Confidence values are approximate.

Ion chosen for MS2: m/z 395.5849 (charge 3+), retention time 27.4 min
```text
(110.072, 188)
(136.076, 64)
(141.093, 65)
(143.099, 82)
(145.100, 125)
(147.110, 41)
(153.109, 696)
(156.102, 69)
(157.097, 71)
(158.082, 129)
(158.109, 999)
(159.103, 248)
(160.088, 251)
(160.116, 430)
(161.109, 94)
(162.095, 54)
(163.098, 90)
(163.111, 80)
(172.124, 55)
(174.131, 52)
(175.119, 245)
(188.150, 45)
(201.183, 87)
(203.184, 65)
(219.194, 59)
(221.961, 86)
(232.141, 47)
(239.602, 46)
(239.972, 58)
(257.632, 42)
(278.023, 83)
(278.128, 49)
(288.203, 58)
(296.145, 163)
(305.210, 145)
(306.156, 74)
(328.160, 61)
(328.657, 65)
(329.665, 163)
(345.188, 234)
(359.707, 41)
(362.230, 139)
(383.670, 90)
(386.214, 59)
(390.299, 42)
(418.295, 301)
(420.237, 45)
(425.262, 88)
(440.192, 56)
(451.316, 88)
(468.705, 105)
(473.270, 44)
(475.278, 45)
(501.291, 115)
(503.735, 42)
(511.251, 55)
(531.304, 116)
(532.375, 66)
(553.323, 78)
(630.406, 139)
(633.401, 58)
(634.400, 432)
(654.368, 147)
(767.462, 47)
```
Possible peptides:
* (itraq8)-IITQHIR (85%)
* (itraq8)-IIASAHIR (5%)
More than one sequence is compatible with the scan.
Error: -1.3 ppm | Share of listed intensity explained: 16% | Cleavages seen: 6 of 6 | Precursor neutral mass: 1183.733 Da
Identified fragments for the leading candidate:
175.119 y1
288.203 y2
425.262 y3
553.323 y4
654.368 y5
767.462 y6
418.295 b1
390.299 a1
110.072 immonium H
305.210 whole tag

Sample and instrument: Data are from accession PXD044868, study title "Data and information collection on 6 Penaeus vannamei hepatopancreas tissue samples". Sample species: Penaeus vannamei. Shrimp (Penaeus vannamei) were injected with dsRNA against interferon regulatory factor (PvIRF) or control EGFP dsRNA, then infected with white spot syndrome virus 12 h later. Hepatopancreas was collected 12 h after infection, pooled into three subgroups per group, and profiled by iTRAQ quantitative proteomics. Conditions of this sample: material: hepatopancreas; treatment: white spot syndrome virus infection; time: 12 h post infection. Enzyme used for proteolysis: trypsin. MS/MS acquired on Q Exactive HF.